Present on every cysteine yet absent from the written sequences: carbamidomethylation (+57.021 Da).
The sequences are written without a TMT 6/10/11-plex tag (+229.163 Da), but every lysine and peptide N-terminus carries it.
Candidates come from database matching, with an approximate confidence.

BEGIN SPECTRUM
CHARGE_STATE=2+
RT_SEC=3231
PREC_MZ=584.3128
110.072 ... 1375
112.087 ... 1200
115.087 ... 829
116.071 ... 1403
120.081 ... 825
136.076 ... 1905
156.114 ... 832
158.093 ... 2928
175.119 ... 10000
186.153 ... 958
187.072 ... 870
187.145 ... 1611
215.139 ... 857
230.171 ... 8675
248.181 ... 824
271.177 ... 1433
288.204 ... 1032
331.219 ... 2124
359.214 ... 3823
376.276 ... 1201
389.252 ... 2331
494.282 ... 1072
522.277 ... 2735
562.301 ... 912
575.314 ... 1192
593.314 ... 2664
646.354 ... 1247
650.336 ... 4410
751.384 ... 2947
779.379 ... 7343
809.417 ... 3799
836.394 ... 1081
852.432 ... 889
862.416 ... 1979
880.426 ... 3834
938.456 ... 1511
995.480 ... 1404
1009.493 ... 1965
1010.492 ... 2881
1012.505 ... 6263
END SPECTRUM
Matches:
* EYAGETLR | confident, 99%
Modifications: only the fixed ones
Molecular formula: C48[13C]4H83N12[15N]O17
Calculated monoisotopic mass: 1166.6134 Da
Precursor error: -2.0 ppm
Share of listed intensity explained: 75%
Bond coverage: 7 of 7
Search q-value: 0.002
Source protein: U3 small nucleolar RNA-associated protein 22 (UTP22, P53254)
Residues: 490-497
Neutral mass: 1166.611 Da
Annotation: {"112.087": "Imm-R-NH3", "136.076": "Imm-Y", "158.093": "y1-NH3+", "175.119": "y1+", "187.072": "int(GE)", "187.145": "int(TL-CO)", "215.139": "int(TL)", "230.171": "tag ion", "271.177": "y2-NH3+", "288.204": "y2+", "331.219": "a1+", "359.214": "b1+", "389.252": "y3+", "494.282": "a2+", "522.277": "b2+", "575.314": "y5+", "593.314": "b3+", "646.354": "y6+", "650.336": "b4+", "751.384": "a5+", "779.379": "b5+", "809.417": "y7+", "852.432": "a6+", "862.416": "b6-H2O+", "880.426": "b6+"}

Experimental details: The sample was prepared from Saccharomyces cerevisiae. Digested with trypsin. These spectra were measured on Q Exactive.